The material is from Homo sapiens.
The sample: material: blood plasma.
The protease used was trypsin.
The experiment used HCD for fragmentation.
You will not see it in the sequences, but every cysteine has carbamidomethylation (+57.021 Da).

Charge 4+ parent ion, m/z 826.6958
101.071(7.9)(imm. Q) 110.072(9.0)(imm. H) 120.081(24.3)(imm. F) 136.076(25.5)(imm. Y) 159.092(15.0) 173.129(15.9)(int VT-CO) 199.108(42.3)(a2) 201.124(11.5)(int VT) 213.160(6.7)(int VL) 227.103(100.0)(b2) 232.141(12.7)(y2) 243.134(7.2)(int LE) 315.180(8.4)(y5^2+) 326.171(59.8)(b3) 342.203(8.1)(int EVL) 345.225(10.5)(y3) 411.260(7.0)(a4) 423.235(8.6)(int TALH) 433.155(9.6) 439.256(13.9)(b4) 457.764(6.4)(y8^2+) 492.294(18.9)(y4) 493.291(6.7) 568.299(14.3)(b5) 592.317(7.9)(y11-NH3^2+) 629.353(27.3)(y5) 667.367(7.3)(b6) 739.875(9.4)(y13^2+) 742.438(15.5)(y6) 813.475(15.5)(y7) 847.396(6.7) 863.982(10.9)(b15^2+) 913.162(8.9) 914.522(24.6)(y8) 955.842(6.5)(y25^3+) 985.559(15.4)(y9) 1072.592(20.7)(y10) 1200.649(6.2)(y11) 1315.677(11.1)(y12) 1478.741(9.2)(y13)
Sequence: PEVLEVTLNRPFLFAVYDQSATALHFLGR
ID confidence: 99%
Chemical formula: C154H235N39O42
Theoretical neutral mass: 3302.7452 Da
Mass error: +2.7 ppm
Bond coverage: 18 of 28
Taxon: Homo sapiens
Precursor neutral mass: 3302.754 Da